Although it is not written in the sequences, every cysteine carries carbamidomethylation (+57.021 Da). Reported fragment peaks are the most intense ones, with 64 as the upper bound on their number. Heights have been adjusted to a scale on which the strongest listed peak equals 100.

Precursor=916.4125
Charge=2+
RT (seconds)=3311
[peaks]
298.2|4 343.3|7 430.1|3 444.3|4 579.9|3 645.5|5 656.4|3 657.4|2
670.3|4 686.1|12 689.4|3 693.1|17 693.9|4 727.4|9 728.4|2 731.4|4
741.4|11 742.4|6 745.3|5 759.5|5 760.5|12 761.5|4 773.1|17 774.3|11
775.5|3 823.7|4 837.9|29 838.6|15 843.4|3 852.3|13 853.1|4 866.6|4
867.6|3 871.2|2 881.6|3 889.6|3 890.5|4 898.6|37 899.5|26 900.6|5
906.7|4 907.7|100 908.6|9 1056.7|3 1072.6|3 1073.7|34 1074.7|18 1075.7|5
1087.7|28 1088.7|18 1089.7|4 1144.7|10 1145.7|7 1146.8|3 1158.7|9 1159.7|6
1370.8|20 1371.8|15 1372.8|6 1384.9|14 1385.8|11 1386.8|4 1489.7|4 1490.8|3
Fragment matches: none made
Peptide: unknown
Neutral mass: 1830.810 Da

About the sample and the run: Sampled organism(s): Homo sapiens. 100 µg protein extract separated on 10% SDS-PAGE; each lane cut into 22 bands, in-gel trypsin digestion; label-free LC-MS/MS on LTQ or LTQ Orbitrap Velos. Sample conditions: material: carotid atherosclerotic plaque tissue; clinical group: carotid atherosclerosis; method: SDS-PAGE in-gel tryptic digest, label-free LC-MS/MS; fraction: gel band 6. Enzyme: trypsin. Precursors were fragmented using CID. Expect fragment mass errors of up to 0.5 m/z.